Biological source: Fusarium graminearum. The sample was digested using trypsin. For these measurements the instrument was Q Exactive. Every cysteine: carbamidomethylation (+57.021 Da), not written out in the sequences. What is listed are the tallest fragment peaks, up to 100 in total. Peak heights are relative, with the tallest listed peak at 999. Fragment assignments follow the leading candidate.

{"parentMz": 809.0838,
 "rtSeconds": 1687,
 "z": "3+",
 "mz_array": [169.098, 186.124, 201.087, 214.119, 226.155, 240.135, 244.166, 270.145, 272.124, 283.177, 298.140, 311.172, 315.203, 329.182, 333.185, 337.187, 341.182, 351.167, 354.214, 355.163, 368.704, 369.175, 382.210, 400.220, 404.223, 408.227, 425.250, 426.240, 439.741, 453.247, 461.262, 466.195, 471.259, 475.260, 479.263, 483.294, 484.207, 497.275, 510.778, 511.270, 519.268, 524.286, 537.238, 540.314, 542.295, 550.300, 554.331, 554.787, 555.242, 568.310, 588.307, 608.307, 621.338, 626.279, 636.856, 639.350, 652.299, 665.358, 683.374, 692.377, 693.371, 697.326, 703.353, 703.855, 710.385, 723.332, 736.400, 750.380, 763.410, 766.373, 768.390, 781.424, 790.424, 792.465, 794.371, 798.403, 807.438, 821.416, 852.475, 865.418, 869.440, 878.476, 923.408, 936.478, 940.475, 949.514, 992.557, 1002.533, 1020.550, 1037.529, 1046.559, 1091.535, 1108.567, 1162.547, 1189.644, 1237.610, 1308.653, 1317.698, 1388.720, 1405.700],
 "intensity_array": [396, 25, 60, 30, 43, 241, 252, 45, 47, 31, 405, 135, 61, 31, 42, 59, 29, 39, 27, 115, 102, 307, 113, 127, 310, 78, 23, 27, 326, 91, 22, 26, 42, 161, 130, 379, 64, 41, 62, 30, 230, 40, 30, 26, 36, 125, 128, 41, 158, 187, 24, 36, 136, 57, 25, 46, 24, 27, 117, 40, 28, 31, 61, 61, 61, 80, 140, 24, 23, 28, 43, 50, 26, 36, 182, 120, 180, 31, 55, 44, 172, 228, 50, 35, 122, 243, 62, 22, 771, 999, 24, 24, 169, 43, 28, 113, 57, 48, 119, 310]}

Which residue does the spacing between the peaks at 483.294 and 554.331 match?
The residue mass of alanine (A) is 71.037, which matches the gap of 71.037.

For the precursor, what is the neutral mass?
The calculation (m/z − 1.00728) × 3 returns 2424.230 Da.

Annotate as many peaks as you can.
y2 +PK: 244.166
y3 +A: 315.203
y5 +PA: 483.294
y6 +A: 554.331
y7 +E: 683.374
y8 +D: 798.403
y9 +A: 869.440
y10 +A: 940.475
y11 +P: 1037.529
y11(2+): 519.268
y12 +A: 1108.567
y12(2+): 554.787
y13 +E: 1237.610
y14 +A: 1308.653
y15 +P: 1405.700
y15(2+): 703.353
b3 +KEA: 329.182
b4 +A: 400.220
b5 +P: 497.275
b6 +A: 568.310
b7 +P: 665.358
b7(2+): 333.185
b8 +A: 736.400
b8(2+): 368.704
b9 +A: 807.438
b9(2+): 404.223
b10 +A: 878.476
b10(2+): 439.741
b11 +A: 949.514
b11(2+): 475.260
b12 +A: 1020.550
b12(2+): 510.778
b16: 1388.720
y2-H2O: 226.155
b2-H2O: 240.135
b3-H2O: 311.172
b4-H2O: 382.210
b5-H2O: 479.263
b6-H2O: 550.300
b12-H2O: 1002.533
a6: 540.314
a12: 992.557
int(AP): 169.098
int(EA): 201.087
int(AAA): 214.119
int(EAA): 272.124
int(PAE): 298.140
int(APAP): 337.187
int(PAAD): 355.163
int(EAAP): 369.175
int(PAPAA): 408.227
int(PAAAAA): 453.247
int(PAADE): 484.207
int(PAADEA): 555.242
y15(2+) M+1: 703.855

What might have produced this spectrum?
KEAAPAPAAAAAPAEAPAADEAPAAPK - near certain, 99%